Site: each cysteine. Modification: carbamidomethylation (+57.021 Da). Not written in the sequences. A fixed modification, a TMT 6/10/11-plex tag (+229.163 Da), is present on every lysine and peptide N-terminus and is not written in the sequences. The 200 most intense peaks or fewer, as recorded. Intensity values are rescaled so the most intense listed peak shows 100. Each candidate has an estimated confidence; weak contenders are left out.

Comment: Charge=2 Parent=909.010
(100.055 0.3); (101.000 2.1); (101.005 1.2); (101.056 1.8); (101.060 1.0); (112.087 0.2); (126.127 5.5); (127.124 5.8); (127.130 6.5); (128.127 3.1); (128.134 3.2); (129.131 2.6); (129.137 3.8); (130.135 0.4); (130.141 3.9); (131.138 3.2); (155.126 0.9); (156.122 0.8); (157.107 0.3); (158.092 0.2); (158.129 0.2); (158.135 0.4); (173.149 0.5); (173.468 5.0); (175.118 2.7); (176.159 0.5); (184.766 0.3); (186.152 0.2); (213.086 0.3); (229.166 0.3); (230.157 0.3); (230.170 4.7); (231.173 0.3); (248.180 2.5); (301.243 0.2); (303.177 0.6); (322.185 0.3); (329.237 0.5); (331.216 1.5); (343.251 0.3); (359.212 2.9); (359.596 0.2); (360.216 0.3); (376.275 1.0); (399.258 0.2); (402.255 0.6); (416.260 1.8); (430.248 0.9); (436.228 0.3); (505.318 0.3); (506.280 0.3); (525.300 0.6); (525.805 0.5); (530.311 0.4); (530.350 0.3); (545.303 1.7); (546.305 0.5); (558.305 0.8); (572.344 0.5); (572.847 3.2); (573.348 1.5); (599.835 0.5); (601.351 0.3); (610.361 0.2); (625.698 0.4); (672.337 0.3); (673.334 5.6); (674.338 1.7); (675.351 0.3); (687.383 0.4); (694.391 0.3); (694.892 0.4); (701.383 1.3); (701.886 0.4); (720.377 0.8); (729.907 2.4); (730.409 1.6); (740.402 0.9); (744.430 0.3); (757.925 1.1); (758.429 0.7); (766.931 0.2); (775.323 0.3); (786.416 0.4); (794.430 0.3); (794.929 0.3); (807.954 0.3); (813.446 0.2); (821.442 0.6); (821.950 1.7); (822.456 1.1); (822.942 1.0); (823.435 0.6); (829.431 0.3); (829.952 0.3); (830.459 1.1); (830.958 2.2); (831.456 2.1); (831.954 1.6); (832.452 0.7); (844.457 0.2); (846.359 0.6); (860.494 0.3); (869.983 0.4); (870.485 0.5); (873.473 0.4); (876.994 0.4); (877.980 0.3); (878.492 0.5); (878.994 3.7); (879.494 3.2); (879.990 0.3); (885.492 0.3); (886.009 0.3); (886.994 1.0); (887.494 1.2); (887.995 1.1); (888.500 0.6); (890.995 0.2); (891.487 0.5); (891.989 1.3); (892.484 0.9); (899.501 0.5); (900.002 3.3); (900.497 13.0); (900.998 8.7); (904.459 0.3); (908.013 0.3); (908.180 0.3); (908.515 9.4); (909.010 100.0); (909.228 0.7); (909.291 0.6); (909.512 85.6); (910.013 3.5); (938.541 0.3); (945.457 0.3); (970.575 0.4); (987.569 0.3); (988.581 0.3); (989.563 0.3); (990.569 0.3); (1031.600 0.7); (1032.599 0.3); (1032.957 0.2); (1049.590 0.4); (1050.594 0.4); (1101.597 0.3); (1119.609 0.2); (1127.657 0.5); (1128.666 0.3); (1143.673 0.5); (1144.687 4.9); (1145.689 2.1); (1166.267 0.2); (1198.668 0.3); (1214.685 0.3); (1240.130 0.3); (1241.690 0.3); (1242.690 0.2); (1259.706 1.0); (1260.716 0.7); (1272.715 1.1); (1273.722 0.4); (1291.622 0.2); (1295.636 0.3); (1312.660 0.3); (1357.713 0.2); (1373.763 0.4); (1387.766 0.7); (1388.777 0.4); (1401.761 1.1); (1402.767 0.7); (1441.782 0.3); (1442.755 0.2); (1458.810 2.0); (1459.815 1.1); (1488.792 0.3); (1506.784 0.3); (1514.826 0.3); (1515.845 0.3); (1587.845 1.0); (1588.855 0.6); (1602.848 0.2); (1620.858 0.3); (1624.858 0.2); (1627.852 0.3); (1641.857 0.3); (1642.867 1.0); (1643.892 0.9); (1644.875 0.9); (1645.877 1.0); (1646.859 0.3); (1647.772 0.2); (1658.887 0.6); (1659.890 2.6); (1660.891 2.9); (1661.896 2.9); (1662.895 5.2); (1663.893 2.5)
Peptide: EAQDLKEELQR
Match confidence: 0.99
Mods: only the fixed ones | Molecular formula: C72[13C]8H135N19[15N]2O26 | Backbone bonds with an ion: 10 of 10 | Protein match: C2H2-type domain-containing protein (CTHT_0063690, G0SEG7) | Position in protein: 157-167 | Organism: Chaetomium thermophilum | Observed mass: 1816.005 Da
What each peak is:
175.12 → y1+
303.18 → y2+
416.26 → y3+
545.30 → y4+
1031.60 → y6+
1144.69 → y7+
572.85 → y7++
1259.71 → y8+
1387.77 → y9+
694.39 → y9++
1458.81 → y10+
729.91 → y10++
359.21 → b1+
430.25 → b2+
558.31 → b3+
673.33 → b4+
786.42 → b5+
1143.67 → b6+
572.34 → b6++
1272.72 → b7+
1401.76 → b8+
701.38 → b8++
757.93 → b9++
821.95 → b10++
157.11 → y1-H2O+
158.09 → y1-NH3+
1127.66 → y7-NH3+
1441.78 → y10-NH3+
813.45 → b10-NH3++
331.22 → a1+
402.26 → a2+
530.31 → a3+
1373.76 → a8+
900.00 → precursor-H2O++
900.50 → precursor-NH3++
909.01 → precursor++
112.09 → Imm-R-NH3
230.17 → tag ion
126.13 → reporter ion
127.12 → reporter ion
127.13 → reporter ion
128.13 → reporter ion
128.13 → reporter ion
129.13 → reporter ion
129.14 → reporter ion
130.14 → reporter ion
130.14 → reporter ion
131.14 → reporter ion
231.17 → tag ion isotope
360.22 → b1+ isotope
546.31 → y4+ isotope
573.35 → y7++ isotope
674.34 → b4+ isotope
694.89 → y9++ isotope
701.89 → b8++ isotope
730.41 → y10++ isotope
758.43 → b9++ isotope
822.46 → b10++ isotope
901.00 → precursor-NH3++ isotope
909.51 → precursor++ isotope
910.01 → precursor++ 2nd isotope
1032.60 → y6+ isotope
1128.67 → y7-NH3+ isotope
1145.69 → y7+ isotope
1260.72 → y8+ isotope
1273.72 → b7+ isotope
1388.78 → y9+ isotope
1402.77 → b8+ isotope
1459.82 → y10+ isotope

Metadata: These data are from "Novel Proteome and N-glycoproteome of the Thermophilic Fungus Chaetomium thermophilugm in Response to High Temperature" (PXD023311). The biological source of the sample is Thermochaetoides thermophila. Recorded for this sample: strain: CGMCC 3.17990; material: mycelium; medium: CCM medium; time: 3 days growth; temperature: 30, 50 and 55 °C mixed in one TMT set; fraction: 8. Protein digestion was performed with trypsin. These are HCD spectra acquired on Q Exactive Plus.